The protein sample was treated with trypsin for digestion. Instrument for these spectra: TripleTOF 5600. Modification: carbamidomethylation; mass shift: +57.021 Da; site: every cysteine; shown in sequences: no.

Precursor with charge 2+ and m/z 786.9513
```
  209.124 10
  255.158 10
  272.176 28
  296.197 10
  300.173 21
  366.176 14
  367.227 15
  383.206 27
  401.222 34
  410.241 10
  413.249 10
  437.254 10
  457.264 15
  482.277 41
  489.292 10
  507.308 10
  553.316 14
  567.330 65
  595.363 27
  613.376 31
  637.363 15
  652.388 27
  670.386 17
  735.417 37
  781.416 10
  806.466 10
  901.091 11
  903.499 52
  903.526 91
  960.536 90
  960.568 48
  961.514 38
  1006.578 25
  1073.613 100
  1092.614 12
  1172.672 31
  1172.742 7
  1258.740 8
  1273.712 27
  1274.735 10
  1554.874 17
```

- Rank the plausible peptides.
  WLTVLGPAPAPPTPR (confidence 0.98)

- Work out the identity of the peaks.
  y(2) 272.176
b(2) 300.173
b(3)-H2O 383.206
b(3) 401.222
b(4)-H2O 482.277
y(5) 567.330
b(5)-H2O 595.363
b(5) 613.376
y(13)(2+) 637.363
b(6)-H2O 652.388
b(6) 670.386
y(7) 735.417
y(8) 806.466
y(9) 903.499
y(10) 960.536
b(10) 1006.578
y(11) 1073.613
y(12) 1172.672
y(13) 1273.712

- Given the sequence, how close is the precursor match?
  The expected m/z is 786.9485, making the error +3.6 ppm.

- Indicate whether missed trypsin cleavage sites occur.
  Zero.

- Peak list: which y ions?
  y2, y5, y7, y8, y9, y10, y11, y12 and y13.

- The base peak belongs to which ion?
  The annotation at m/z 1073.613 is y(11), which stands for the last 11 residues (LGPAPAPPTPR), charge 1+.